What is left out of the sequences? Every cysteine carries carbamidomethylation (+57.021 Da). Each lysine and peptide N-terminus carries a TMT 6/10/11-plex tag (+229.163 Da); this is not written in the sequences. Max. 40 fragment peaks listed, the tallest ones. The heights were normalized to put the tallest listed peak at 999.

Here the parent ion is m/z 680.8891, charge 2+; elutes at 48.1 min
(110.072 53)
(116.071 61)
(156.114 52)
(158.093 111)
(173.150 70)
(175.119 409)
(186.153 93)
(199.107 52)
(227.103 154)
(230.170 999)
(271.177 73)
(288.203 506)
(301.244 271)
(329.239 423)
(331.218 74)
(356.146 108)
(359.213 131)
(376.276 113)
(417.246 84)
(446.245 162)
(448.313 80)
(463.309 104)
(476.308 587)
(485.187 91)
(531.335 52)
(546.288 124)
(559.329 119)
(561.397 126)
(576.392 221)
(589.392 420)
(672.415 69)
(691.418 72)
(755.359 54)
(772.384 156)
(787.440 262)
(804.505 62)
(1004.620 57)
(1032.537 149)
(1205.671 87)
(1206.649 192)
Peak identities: 175.119 [y1], 288.203 [y2], 417.246 [y3], 546.288 [y4], 772.384 [y6], 1032.537 [y8], 329.239 [b1], 476.308 [b2], 589.392 [b3], 158.093 [y1-NH3], 271.177 [y2-NH3], 755.359 [y6-NH3], 301.244 [a1], 448.313 [a2], 561.397 [a3], 199.107 [internal PE-CO], 227.103 [internal PE], 356.146 [internal PEE], 485.187 [internal PEEE], 230.170 [tag ion]
Candidate: VFIPEEELR 0.99
Modified residues: only the fixed ones
Elemental formula: C60[13C]4H102N13[15N]O18
Monoisotopic mass: 1359.7601 Da
Matched intensity: 70%
Backbone bonds with an ion: 7 of 8
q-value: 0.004
Organism: Mus musculus
Termini: one end was not made by the enzyme
Residues the ladder does not order: P4-E5

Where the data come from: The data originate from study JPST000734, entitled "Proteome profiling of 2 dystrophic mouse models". The sample originates from Mus musculus. Recorded for this sample: strain: C57BL/6 background; material: tibialis anterior muscle; health: mixed: healthy and Duchenne muscular dystrophy models; time: 80 weeks of age; multiplexed genotypes: wild type, mdx, mdx52 (3 mice each); fraction: IEF fraction 34. Digestion: trypsin. Instrument: Q Exactive (fragmentation by HCD).